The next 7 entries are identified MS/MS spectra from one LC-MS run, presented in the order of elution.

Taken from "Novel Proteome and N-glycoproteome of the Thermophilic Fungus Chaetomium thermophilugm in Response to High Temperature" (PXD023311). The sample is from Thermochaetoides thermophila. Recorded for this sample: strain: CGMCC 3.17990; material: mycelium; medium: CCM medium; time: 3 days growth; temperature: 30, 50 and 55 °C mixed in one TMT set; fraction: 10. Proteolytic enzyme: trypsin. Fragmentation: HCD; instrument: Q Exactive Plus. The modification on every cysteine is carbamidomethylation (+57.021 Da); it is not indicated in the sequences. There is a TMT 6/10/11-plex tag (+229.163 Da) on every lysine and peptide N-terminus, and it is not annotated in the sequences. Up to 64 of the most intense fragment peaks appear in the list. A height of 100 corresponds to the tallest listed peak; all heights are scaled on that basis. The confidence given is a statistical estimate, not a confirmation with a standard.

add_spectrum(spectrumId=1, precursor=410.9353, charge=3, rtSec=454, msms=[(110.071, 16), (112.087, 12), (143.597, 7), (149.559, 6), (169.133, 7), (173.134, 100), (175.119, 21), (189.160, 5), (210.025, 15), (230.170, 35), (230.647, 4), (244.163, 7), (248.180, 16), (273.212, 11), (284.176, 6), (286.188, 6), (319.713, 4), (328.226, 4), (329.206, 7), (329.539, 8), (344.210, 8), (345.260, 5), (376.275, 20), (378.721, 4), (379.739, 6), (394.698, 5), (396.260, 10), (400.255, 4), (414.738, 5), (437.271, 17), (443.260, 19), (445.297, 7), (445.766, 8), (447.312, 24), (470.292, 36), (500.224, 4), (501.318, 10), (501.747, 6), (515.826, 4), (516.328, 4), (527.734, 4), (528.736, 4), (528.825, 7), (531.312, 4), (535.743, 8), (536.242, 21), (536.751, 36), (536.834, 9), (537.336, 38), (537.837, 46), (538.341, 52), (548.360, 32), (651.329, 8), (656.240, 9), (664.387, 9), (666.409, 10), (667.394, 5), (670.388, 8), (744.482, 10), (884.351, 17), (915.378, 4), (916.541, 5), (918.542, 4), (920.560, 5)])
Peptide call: TRPVTAK
Conf.: 0.95
Mods: only the fixed ones
Formula: C49[13C]8H101N13[15N]2O14
Calculated monoisotopic mass: 1229.7862 Da
Matched peaks: 112.087 [imm. R-17]; 230.170 [cleaved tag]; 244.163 [b2^2]; 284.176 [b3-17^2]; 376.275 [y1]; 447.312 [y2]; 470.292 [b2-17]; 548.360 [y3]; 666.409 [b4-17]; 744.482 [y5]

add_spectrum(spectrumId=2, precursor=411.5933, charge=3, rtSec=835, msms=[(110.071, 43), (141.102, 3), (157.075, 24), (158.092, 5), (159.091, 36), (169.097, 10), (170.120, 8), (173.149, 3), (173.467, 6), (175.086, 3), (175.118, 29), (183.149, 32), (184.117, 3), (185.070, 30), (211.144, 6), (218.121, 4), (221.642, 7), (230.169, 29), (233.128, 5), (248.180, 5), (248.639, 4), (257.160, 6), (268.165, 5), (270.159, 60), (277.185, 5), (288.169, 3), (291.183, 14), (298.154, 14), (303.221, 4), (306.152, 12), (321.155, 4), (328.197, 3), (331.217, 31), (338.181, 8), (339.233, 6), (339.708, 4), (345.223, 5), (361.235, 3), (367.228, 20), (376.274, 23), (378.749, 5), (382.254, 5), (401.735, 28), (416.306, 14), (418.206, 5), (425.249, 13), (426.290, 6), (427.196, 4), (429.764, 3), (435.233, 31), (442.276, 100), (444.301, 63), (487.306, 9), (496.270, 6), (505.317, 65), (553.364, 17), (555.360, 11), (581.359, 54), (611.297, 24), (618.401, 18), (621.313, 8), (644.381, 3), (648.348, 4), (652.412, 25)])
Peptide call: TIHPLPAVR
Conf.: 0.99
Mods: only the fixed ones
Formula: C54[13C]4H98N15[15N]O13
Calculated monoisotopic mass: 1231.7604 Da
Matched peaks: 110.071 [imm. H]; 141.102 [internal PA-28]; 158.092 [y1-17]; 169.097 [internal PA]; 175.118 [y1]; 183.149 [internal PL-28]; 211.144 [internal PL]; 221.642 [y4^2]; 230.169 [cleaved tag]; 257.160 [y2-17]; 268.165 [internal PAV]; 291.183 [b3^2]; 303.221 [a1]; 328.197 [y3-17]; 331.217 [b1]; 339.708 [b4^2]; 345.223 [y3]; 416.306 [a2]; 425.249 [y4-17]; 426.290 [b2-18]; 442.276 [y4]; 444.301 [b2]; 553.364 [a3]; 555.360 [y5]; 581.359 [b3]; 652.412 [y6]

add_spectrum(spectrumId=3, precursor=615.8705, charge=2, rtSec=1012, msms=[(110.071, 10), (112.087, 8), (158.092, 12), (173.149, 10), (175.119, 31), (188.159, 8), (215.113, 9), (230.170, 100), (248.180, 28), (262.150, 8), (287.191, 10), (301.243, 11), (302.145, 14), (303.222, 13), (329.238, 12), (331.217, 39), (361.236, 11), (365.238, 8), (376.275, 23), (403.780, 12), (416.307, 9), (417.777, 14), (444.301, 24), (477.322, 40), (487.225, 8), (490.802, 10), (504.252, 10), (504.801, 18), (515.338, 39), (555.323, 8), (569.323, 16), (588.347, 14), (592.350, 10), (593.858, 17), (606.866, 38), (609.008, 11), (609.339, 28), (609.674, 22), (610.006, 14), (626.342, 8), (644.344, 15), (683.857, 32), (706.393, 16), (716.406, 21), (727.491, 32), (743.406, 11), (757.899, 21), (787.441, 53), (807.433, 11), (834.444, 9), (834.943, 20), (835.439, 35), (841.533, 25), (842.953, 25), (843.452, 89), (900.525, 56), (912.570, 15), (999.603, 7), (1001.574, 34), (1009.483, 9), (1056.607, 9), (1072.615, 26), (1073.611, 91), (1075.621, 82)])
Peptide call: TIAVINASGR
Conf.: 0.99
Mods: only the fixed ones
Formula: C50[13C]4H96N15[15N]O16
Calculated monoisotopic mass: 1229.7295 Da
Matched peaks: 112.087 [imm. R-17]; 158.092 [y1-17]; 175.119 [y1]; 215.113 [y2-17]; 230.170 [cleaved tag]; 302.145 [y3-17]; 303.222 [a1]; 331.217 [b1]; 416.307 [a2]; 444.301 [b2]; 487.225 [y5-17]; 504.252 [y5]; 515.338 [b3]; 606.866 [precursor-18^2]; 716.406 [y7]; 727.491 [b5]; 787.441 [y8]; 841.533 [b6]; 900.525 [y9]; 912.570 [b7]; 999.603 [b8]

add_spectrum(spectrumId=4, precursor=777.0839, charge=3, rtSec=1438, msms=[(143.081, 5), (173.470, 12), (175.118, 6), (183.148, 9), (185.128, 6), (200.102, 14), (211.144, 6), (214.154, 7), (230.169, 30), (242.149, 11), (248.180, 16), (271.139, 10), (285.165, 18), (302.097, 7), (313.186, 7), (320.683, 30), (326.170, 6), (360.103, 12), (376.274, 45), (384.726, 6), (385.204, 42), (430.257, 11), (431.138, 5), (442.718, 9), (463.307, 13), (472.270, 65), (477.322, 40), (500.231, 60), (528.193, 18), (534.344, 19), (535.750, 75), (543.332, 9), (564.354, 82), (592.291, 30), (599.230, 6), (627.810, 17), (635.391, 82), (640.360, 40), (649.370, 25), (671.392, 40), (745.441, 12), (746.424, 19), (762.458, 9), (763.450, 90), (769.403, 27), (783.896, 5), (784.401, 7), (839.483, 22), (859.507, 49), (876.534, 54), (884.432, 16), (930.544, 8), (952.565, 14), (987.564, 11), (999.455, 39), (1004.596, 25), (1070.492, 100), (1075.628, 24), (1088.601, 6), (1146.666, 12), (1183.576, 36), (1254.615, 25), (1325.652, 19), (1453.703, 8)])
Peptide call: GANPAEDDALAAQLQASTK
Conf.: 0.99
Mods: only the fixed ones
Formula: C93[13C]8H167N25[15N]2O35
Calculated monoisotopic mass: 2328.2327 Da
Matched peaks: 143.081 [internal AA]; 185.128 [internal AL]; 200.102 [internal AQ]; 214.154 [internal QL-28]; 230.169 [cleaved tag]; 242.149 [internal QL]; 271.139 [internal AAQ]; 302.097 [internal DDA]; 313.186 [internal AQL]; 360.103 [internal EDD]; 376.274 [y1]; 430.257 [y6-17^2]; 431.138 [internal AEDD]; 472.270 [b3]; 477.322 [y2]; 528.193 [internal PAEDD]; 564.354 [y3]; 599.230 [internal PAEDDA]; 635.391 [y4]; 640.360 [b5]; 745.441 [y5-18]; 746.424 [y5-17]; 763.450 [y5]; 769.403 [b6]; 859.507 [y6-17]; 876.534 [y6]; 884.432 [b7]; 987.564 [y7-17]; 999.455 [b8]; 1004.596 [y7]; 1070.492 [b9]; 1075.628 [y8]; 1146.666 [y9]; 1183.576 [b10]; 1254.615 [b11]; 1325.652 [b12]; 1453.703 [b13]

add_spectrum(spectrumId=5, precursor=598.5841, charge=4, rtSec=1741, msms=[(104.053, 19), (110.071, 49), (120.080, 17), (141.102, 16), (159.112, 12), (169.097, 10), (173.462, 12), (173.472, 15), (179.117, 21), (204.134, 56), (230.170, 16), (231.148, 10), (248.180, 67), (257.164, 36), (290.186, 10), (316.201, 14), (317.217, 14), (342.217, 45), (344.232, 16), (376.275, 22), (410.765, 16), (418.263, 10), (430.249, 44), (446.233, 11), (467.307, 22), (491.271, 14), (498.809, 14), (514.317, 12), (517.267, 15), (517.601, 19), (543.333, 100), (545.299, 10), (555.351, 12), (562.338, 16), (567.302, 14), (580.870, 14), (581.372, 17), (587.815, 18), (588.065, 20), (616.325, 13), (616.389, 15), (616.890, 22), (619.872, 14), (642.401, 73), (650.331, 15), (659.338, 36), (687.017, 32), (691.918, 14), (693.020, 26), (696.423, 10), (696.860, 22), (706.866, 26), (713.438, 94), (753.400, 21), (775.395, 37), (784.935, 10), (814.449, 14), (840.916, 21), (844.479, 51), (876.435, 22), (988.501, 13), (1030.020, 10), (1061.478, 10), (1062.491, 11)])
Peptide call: GILHAVLINAVGSENEVAEAR
Conf.: 0.90
Mods: only the fixed ones
Formula: C101[13C]4H176N29[15N]O33
Calculated monoisotopic mass: 2390.3121 Da
Matched peaks: 110.071 [imm. H]; 230.170 [cleaved tag]; 410.765 [b6^2]; 446.233 [y4]; 467.307 [b7^2]; 545.299 [y5]; 580.870 [b9^2]; 581.372 [b9^2 isotope]; 616.389 [b10^2]; 616.890 [b10^2 isotope]; 1061.478 [y10]; 1062.491 [y10 isotope]

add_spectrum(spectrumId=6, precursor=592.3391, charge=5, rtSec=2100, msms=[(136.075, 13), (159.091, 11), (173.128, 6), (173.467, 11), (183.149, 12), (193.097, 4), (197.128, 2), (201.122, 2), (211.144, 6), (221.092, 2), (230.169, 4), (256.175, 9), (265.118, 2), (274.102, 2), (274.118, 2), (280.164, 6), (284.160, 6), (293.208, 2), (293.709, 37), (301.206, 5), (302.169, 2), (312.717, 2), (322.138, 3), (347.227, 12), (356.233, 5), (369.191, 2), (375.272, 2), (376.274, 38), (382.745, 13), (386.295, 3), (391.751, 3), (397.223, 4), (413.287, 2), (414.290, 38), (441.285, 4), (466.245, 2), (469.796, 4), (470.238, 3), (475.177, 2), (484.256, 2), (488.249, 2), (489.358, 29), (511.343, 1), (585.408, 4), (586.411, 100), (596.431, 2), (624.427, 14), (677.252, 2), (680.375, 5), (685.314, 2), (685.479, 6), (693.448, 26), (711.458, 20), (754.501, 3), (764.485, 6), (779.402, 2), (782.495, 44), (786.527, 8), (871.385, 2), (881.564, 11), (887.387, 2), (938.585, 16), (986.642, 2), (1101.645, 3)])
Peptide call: AIPLSAVGYTGDSNPLWSITVPLK
Conf.: 0.99
Mods: only the fixed ones
Formula: C132[13C]8H223N29[15N]2O38
Calculated monoisotopic mass: 2956.6679 Da
Matched peaks: 136.075 [imm. Y]; 159.091 [imm. W]; 173.128 [internal LS-28]; 183.149 [internal IP-28]; 193.097 [internal GY-28]; 197.128 [internal VP]; 201.122 [internal LS]; 211.144 [internal IP]; 221.092 [internal GY]; 230.169 [cleaved tag]; 265.118 [internal YT]; 274.102 [internal TGD]; 274.118 [internal WS]; 284.160 [internal SIT-18]; 293.709 [y3^2]; 301.206 [b1]; 302.169 [internal SIT]; 322.138 [internal GYT]; 376.274 [y1]; 386.295 [a2]; 397.223 [internal PLW]; 414.290 [b2]; 484.256 [internal PLWS]; 488.249 [internal WSIT]; 489.358 [y2]; 511.343 [b3]; 586.411 [y3]; 596.431 [a4]; 624.427 [b4]; 685.479 [y4]; 693.448 [b5-18]; 711.458 [b5]; 754.501 [a6]; 764.485 [b6-18]; 782.495 [b6]; 786.527 [y5]; 881.564 [b7]; 938.585 [b8]; 986.642 [y7]; 1101.645 [b9]

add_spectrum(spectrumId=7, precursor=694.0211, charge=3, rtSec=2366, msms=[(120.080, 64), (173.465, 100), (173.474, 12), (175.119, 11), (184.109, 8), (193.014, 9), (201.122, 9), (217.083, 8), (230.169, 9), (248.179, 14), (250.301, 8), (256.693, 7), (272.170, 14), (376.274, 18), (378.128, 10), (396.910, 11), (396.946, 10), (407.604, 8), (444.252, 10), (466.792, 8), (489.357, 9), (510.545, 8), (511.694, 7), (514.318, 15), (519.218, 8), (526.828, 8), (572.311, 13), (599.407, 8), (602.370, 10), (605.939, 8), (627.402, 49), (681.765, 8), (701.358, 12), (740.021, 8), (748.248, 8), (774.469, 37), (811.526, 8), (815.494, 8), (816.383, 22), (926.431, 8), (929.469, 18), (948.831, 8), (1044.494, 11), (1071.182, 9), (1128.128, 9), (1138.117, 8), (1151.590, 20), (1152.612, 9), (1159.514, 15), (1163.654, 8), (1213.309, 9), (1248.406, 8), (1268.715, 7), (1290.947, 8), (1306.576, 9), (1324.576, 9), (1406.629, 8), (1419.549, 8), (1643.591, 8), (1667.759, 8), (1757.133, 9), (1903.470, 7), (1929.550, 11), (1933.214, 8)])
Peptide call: GIGGIFFDDLDEQTAPR
Conf.: 0.99
Mods: only the fixed ones
Formula: C90[13C]4H143N22[15N]O30
Calculated monoisotopic mass: 2079.0476 Da
Matched peaks: 120.080 [imm. F]; 175.119 [y1]; 230.169 [cleaved tag]; 272.170 [y2]; 378.128 [internal FDD]; 444.252 [y4]; 514.318 [b4]; 572.311 [y5]; 599.407 [a5]; 627.402 [b5]; 701.358 [y6]; 774.469 [b6]; 816.383 [y7]; 929.469 [y8]; 1044.494 [y9]; 1151.590 [b9]; 1159.514 [y10]; 1306.576 [y11]